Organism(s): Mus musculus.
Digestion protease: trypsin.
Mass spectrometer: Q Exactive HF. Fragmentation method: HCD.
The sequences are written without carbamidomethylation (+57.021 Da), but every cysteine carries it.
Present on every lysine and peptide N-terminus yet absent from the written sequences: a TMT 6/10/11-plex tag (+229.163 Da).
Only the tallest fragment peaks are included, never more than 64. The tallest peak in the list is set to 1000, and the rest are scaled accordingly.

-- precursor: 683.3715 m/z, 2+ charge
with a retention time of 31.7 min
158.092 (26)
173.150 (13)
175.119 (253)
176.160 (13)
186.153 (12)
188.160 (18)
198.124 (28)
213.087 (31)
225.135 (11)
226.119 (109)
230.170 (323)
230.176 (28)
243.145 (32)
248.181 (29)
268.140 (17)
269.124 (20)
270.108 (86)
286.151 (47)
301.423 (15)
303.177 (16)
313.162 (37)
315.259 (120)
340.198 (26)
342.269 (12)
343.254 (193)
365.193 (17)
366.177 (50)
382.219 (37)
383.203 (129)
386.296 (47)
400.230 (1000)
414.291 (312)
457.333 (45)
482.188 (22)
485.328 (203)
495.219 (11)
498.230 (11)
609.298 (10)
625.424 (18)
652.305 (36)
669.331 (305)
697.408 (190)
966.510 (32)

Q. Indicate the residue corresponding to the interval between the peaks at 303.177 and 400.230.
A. The spacing of 97.053 matches proline (P), whose residue mass is 97.053.

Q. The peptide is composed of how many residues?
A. A total of 11 residues.

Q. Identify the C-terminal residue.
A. That is arginine (R).

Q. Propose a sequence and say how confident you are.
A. LAAPDPGDPQR
Chance of being right: 0.99

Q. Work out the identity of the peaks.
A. 175.119 (y1+); 303.177 (y2+); 400.230 (y3+); 669.331 (y6+); 343.254 (b1+); 414.291 (b2+); 485.328 (b3+); 697.408 (b5+); 966.510 (b8+); 158.092 (y1-NH3+); 286.151 (y2-NH3+); 382.219 (y3-H2O+); 383.203 (y3-NH3+); 498.230 (y4-NH3+); 652.305 (y6-NH3+); 315.259 (a1+); 386.296 (a2+); 457.333 (a3+); 198.124 (int(PQ-CO)); 213.087 (int(PD)); 226.119 (int(PQ)); 270.108 (int(DPG)); 482.188 (int(PDPGD)); 495.219 (int(PGDPQ)); 230.170 (tag ion)